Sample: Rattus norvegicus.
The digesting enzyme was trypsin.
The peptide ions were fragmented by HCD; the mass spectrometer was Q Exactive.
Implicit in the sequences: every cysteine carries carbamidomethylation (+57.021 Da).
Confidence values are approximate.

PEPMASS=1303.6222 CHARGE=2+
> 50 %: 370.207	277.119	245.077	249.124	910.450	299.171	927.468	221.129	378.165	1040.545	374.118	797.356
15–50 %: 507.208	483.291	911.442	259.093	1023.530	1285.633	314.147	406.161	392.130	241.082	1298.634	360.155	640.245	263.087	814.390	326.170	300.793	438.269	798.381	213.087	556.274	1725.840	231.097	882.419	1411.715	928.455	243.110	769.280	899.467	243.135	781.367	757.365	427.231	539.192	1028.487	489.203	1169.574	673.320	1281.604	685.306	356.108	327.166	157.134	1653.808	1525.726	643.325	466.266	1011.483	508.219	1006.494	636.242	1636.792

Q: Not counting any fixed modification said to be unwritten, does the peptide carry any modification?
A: The answer is no.

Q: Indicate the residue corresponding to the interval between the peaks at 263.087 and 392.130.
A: Delta = 129.043; match: glutamate (E) (residue mass 129.043).

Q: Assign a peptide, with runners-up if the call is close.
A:
1. ALNALCNGLIEELNQALETFEED [firm, 99%]

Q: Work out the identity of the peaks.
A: a2 (157.134) | ET-H2O internal (213.087) | TF-CO internal (221.129) | ET internal (231.097) | EE-H2O internal (241.082) | NQ internal (243.110) | IE internal (243.135) | y2-H2O (245.077) | TF internal (249.124) | EE internal (259.093) | y2 (263.087) | FE internal (277.119) | b3 (299.171) | NQA internal (314.147) | ETF-H2O internal (360.155) | b4 (370.207) | y3-H2O (374.118) | ETF internal (378.165) | y3 (392.130) | FEE internal (406.161) | LNQA internal (427.231) | b5-NH3 (466.266) | b5 (483.291) | ETFE internal (507.208) | y4 (539.192) | y5 (640.245) | b6 (643.325) | b7 (757.365) | y6 (769.280) | b8-NH3 (797.356) | b8 (814.390) | b9-NH3 (910.450) | b9 (927.468) | b10-NH3 (1023.530) | b10 (1040.545) | b12-NH3 (1281.604) | b12 (1298.634) | b13 (1411.715) | b15-NH3 (1636.792) | b15 (1653.808)

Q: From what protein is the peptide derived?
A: Enoyl-CoA hydratase, mitochondrial (Echs1, P14604), residues 57 to 79.

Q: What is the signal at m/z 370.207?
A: That's b4 at m/z 370.207, in other words the first 4 residues (ALNA), charge 1+.